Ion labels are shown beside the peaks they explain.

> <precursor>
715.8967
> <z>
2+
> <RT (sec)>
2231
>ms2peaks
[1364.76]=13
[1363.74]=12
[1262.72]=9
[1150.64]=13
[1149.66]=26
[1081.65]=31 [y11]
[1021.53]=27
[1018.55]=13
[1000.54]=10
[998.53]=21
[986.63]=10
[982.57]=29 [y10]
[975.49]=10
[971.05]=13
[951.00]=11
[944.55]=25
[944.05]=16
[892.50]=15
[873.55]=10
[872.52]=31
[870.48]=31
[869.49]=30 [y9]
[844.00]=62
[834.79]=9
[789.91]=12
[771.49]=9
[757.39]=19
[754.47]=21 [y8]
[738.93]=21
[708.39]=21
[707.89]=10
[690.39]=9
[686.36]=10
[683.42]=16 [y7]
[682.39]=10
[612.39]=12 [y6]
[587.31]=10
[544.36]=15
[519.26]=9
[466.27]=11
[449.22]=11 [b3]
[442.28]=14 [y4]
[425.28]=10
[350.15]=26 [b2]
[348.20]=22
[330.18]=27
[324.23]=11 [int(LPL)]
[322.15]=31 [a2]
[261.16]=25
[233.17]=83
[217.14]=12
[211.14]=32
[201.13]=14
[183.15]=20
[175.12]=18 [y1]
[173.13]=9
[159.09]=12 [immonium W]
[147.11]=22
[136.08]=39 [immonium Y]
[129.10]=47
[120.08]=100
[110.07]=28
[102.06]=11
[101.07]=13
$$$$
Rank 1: WYVIDAAGLPLGR
Reliability: confident, 99%
Elemental formula: C68H103N17O17
Precursor mass error: +4.9 ppm
Organism: Acididesulfobacillus acetoxydans
Observed mass: 1429.779 Da
Order taken from the database: W1-Y2, G8-L9, P10-G12
Probably co-isolated: FLSLPIITLKEGQQIGYVK (3+, m/z 716.43): 147.11 -> y1, 261.16 -> b2, 348.20 -> b3, 466.27 -> y4, 892.50 -> y8, 1021.53 -> y9, 1262.72 -> y11

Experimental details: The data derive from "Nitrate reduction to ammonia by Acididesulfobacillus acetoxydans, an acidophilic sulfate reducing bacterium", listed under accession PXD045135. The sample was sourced from Acididesulfobacillus acetoxydans. Experimental condition: strain: DSM 29876; material: cells; medium: anoxic basal medium with glycerol and yeast extract; time: mid-exponential phase; treatment: nitrate as electron acceptor (20 mM nitrate). Digestion of the proteins employed trypsin. The fragmentation method was HCD, and the measurements were made on Orbitrap Exploris 480.